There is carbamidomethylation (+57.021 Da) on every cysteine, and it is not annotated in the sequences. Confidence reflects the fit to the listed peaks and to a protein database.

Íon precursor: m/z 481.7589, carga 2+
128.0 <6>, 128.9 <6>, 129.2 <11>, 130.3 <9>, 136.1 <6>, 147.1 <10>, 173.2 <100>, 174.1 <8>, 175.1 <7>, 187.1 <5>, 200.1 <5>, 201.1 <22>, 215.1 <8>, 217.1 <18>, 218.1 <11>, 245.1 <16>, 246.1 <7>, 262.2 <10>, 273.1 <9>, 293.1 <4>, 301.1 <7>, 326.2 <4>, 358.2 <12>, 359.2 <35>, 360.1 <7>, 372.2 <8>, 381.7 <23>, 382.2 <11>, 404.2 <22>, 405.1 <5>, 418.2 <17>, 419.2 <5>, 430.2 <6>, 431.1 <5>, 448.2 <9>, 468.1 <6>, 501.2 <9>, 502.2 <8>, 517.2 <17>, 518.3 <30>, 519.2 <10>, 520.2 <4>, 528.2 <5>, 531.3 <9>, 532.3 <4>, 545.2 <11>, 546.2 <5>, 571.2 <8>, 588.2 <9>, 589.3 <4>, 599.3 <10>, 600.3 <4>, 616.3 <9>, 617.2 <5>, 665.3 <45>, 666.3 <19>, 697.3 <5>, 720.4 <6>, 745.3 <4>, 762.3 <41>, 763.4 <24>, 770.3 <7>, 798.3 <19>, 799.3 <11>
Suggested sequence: TVPFNWAK [0.99]
Error: +1.1 ppm | Matched intensity: 49% | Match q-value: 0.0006 | Protein match: Photosystem antenna protein-like (Tery_2484, Q111Y2) | Residues: 227-234 | Species: Trichodesmium erythraeum | Measured neutral mass: 961.503 Da | Order taken from the database: T1-V2
Assignments: 173.2: a2, 665.3: y5, 762.3: y6, 518.3: y4, 763.4: y6 13C, 381.7: y6++, 404.2: y3, 201.1: b2, 798.3: b7-H2O, 666.3: y5 13C, 218.1: y2, 147.1: y1, 519.2: y4 13C, 501.2: y4-NH3, 405.1: y3 13C, 200.1: y2-H2O

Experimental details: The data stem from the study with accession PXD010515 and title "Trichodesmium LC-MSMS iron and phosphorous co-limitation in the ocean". The sample originates from Trichodesmium erythraeum IMS101. The sample: strain: IMS101. The enzyme used for digestion was trypsin. Instrument used: Orbitrap Fusion. Fragment m/z values are accurate only to about 0.5.